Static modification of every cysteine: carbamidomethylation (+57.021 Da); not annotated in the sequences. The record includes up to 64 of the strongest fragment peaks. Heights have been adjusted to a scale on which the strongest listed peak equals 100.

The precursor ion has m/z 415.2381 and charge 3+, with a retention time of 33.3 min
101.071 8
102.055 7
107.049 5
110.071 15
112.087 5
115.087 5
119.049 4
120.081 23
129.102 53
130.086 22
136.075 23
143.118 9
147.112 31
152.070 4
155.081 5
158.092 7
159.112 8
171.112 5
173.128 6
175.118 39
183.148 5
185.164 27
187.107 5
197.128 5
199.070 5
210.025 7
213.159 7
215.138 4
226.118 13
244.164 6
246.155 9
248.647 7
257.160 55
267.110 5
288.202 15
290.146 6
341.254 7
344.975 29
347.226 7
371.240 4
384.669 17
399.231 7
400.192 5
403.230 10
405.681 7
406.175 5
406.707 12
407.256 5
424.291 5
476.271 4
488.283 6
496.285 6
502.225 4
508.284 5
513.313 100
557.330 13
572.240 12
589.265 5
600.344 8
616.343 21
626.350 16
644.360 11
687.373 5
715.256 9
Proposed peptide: KVLTDSSPQLR
Assignment confidence: 0.99
Other possibilities: none found
Mods: none | Elemental formula: C53H94N16O18 | Theoretical neutral mass: 1242.6932 Da | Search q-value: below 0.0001 | Protein: Protein kinase domain-containing protein (AXG93_4831s1110, A0A176WAA8) | Protein's organism: Marchantia polymorpha | Neutral mass: 1242.692 Da | Order not fixed by the main ion series: K1-L3, T4-D5, P8-Q9
Fragment assignments: 101.071 (Q immonium) | 112.087 (R-NH3 immonium) | 158.092 (y1-NH3) | 175.118 (y1) | 248.647 (y4-NH3 2+) | 257.160 (y4 2+) | 288.202 (y2) | 341.254 (b3) | 399.231 (y3-NH3) | 424.291 (b4-H2O) | 496.285 (y4-NH3) | 513.313 (y4) | 557.330 (b5) | 600.344 (y5) | 626.350 (b6-H2O) | 644.360 (b6) | 687.373 (y6)

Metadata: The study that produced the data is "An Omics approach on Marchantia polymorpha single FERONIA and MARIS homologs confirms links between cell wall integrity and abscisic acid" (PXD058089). Species: Marchantia polymorpha. The sample: run type: fraction series; material: thallus with rhizoids; pooled conditions: Tak-1, Tak-2, Mpfer-1, Mpmri-1; extract: strong cation exchange fractionation; fraction: SCX fraction 8. Digestion: trypsin. The mass spectrometer used was Q Exactive Plus, with HCD as the fragmentation method.